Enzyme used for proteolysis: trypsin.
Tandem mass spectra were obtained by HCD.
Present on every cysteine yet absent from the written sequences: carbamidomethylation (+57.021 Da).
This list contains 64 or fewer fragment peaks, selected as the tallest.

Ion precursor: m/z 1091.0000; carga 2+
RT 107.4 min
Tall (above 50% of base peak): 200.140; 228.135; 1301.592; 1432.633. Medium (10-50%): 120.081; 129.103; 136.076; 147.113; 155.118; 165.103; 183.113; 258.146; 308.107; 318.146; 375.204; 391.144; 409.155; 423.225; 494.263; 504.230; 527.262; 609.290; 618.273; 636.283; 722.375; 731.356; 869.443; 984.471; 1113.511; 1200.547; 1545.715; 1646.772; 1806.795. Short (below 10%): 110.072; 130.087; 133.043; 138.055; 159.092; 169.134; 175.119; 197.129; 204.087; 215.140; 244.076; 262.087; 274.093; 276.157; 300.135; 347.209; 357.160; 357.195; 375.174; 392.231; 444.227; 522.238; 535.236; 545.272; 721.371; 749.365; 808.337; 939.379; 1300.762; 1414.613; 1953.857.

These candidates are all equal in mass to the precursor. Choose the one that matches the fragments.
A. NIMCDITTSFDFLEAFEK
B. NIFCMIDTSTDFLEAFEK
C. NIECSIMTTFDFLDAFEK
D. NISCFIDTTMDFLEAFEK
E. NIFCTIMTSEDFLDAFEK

E, that is, NIFCTIMTSEDFLDAFEK. In terms of matched b and y ions, the counts are 6 for A, 10 for B, 10 for C, 6 for D and 21 for E.

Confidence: 99%
Peak labels: y(1) (147.11); y(2) (276.16); y(3) (423.23); y(4) (494.26); y(5) (609.29); y(6) (722.38); y(7) (869.44); y(8) (984.47); y(9) (1113.51); y(10) (1200.55); y(11) (1301.59); y(12) (1432.63); y(13) (1545.72); y(14) (1646.77); y(15) (1806.80); y(16) (1953.86); b(2) (228.14); b(3) (375.20); b(4) (535.24); b(5) (636.28); b(6) (749.37); y(1)-H2O (129.10); y(1)-NH3 (130.09); y(2)-H2O (258.15); y(12)-H2O (1414.61); b(3)-H2O (357.20); b(5)-H2O (618.27); b(6)-H2O (731.36); a(2) (200.14); a(3) (347.21); a(6) (721.37); internal TI-H2O (197.13); internal TI (215.14); internal CT-H2O (244.08); internal CT (262.09); internal FC (308.11); internal FCT-H2O (391.14); internal FCT (409.16); internal IFCT (522.24); immonium F (120.08); immonium C(cam) (133.04)